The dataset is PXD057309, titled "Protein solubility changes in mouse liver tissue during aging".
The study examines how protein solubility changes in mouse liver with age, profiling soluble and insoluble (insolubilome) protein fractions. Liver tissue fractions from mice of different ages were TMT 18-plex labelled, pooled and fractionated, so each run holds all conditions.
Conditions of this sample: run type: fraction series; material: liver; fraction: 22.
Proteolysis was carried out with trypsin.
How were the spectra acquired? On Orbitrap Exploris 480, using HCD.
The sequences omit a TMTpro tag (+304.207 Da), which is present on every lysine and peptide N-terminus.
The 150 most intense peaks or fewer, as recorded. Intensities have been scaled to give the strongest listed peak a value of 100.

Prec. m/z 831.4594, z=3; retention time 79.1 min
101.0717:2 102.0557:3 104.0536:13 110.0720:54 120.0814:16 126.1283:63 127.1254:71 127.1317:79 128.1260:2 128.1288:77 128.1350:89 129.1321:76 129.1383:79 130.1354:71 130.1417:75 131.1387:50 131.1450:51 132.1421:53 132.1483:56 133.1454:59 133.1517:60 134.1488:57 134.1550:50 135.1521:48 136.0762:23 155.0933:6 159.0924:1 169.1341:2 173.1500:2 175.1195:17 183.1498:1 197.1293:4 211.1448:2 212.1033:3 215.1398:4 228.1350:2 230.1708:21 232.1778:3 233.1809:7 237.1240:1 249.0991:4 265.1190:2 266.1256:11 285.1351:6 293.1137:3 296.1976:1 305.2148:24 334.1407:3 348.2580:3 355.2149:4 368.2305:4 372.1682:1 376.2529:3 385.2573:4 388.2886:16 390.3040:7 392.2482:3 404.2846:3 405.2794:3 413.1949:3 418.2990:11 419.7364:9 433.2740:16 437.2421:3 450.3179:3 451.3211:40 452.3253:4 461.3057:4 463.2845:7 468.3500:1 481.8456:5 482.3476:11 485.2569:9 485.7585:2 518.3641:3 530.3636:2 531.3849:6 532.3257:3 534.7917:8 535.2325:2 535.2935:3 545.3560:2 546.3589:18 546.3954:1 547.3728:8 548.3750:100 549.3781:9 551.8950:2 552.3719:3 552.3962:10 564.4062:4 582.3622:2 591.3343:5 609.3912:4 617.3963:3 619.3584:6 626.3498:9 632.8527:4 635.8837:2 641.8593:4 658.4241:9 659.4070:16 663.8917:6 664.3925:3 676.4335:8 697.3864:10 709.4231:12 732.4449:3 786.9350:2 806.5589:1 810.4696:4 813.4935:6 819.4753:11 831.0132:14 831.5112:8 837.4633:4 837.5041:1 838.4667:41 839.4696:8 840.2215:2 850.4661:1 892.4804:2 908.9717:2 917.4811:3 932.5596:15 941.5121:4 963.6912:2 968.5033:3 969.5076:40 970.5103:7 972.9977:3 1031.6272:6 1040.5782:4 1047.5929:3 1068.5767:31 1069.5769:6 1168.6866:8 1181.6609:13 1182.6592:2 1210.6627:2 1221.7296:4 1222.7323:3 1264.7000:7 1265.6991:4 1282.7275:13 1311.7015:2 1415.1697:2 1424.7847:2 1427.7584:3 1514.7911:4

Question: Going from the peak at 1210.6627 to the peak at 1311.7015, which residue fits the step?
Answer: Subtraction gives 101.0388, which matches the residue mass of threonine (T) (101.0477).

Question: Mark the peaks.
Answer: y1 +K = 451.3211; y2 +P = 548.3750; y3 +Q = 676.4335; y4 +H = 813.4935; y6 +SF = 1047.5929; y7 +Y = 1210.6627; y8 +T = 1311.7015; y9 +L = 1424.7847; y12^2 +EMV = 892.4804; b1 +Q = 433.2740; b2 +L = 546.3589; b3 +Y = 709.4231; b4 +E = 838.4667; b5 +M = 969.5076; b6 +V = 1068.5767; b7 +L = 1181.6609; b12^2 = 908.9717; b13^2 +Q = 972.9977; y2-H2O = 530.3636; y3-H2O = 658.4241; y3-NH3 = 659.4070; b8-H2O = 1264.7000; b9-H2O = 1427.7584; b10-H2O = 1514.7911; a1 = 405.2794; a2 = 518.3641; a4 = 810.4696; a5 = 941.5121; a6 = 1040.5782; int(LT-H2O) = 197.1293; int(LT) = 215.1398; int(TY-CO) = 237.1240; int(TY) = 265.1190; int(HQ) = 266.1256; int(FH) = 285.1351; int(YE) = 293.1137; int(SFH) = 372.1682; int(FHQ) = 413.1949; int(YSFH) = 535.2325; immonium Q = 101.0717; immonium E = 102.0557; immonium M = 104.0536; immonium H = 110.0720; immonium F = 120.0814; immonium Y = 136.0762; intact tag = 305.2148; tag reporter = 126.1283; tag reporter = 127.1254; tag reporter = 127.1317; tag reporter = 128.1260; tag reporter = 128.1288; tag reporter = 128.1350; tag reporter = 129.1321; tag reporter = 129.1383; tag reporter = 130.1354; tag reporter = 130.1417; tag reporter = 131.1387; tag reporter = 131.1450; tag reporter = 132.1421; tag reporter = 132.1483; tag reporter = 133.1454; tag reporter = 133.1517; tag reporter = 134.1488; tag reporter = 134.1550; tag reporter = 135.1521; y1+i = 452.3253; y2+i = 549.3781; b4+i = 839.4696; b5+i = 970.5103; b6+i = 1069.5769; b7+i = 1182.6592; b8-H2O+i = 1265.6991

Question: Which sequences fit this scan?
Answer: QLYEMVLTYSFHQPK (confidence 99%)